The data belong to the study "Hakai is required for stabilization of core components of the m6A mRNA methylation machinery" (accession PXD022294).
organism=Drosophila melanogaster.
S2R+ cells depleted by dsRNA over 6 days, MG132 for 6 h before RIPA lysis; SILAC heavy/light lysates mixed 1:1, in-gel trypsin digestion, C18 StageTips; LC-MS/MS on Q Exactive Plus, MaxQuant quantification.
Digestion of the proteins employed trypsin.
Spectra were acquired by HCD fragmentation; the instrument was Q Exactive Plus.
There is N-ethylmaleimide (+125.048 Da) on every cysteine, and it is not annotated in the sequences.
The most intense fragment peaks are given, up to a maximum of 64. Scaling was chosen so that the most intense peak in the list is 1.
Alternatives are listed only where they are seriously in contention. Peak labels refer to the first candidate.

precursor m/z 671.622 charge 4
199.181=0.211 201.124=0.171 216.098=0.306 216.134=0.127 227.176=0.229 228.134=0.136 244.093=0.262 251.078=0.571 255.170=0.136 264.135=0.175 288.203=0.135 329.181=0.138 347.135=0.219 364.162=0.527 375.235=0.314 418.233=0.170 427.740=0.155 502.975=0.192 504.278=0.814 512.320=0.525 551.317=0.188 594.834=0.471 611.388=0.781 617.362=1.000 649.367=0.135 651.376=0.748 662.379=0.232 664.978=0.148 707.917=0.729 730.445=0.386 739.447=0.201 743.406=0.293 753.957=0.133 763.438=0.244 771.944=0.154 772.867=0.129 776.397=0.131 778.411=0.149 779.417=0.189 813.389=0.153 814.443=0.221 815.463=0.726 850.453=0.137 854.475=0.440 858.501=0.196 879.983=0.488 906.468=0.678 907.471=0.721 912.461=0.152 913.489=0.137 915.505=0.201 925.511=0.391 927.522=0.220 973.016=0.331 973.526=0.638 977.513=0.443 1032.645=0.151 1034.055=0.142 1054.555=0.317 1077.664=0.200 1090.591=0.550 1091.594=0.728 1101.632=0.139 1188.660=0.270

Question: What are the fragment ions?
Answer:
y(2) 288.203
y(3) 375.235
y(4) 504.278
y(5) 617.362
y(6) 730.445
y(7) 858.501
y(8) 973.526
y(9) 1101.632
y(9)++ 551.317
y(10) 1188.660
y(10)++ 594.834
y(11)++ 651.376
y(12)++ 707.917
y(13)++ 771.944
y(14)++ 815.463
y(15)++ 879.983
y(16)++ 915.505
y(17)++ 973.016
b(5) 512.320
b(6) 611.388
b(7) 739.447
b(8) 854.475
b(8)++ 427.740
b(9) 925.511
b(10) 1054.555
b(17)++ 913.489
b(18)++ 977.513
b(19)++ 1034.055
b(20)++ 1090.591
y(13)-NH3++ 763.438
internal LL-CO 199.181
internal LS 201.124
internal SQ 216.098
internal SK 216.134
internal LL 227.176
internal VQ 228.134
internal QD 244.093
internal SQL 329.181

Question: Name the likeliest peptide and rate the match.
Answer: KLQAAVQDAESQLLSKDQLLESLR, probability 99%

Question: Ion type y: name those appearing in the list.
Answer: y2, y3, y4, y5, y6, y7, y8, y9, y10, y11, y12, y13, y14, y15, y16 and y17.

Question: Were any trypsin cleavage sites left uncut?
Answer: The chain stayed uncut after K1 and K16, which makes 2.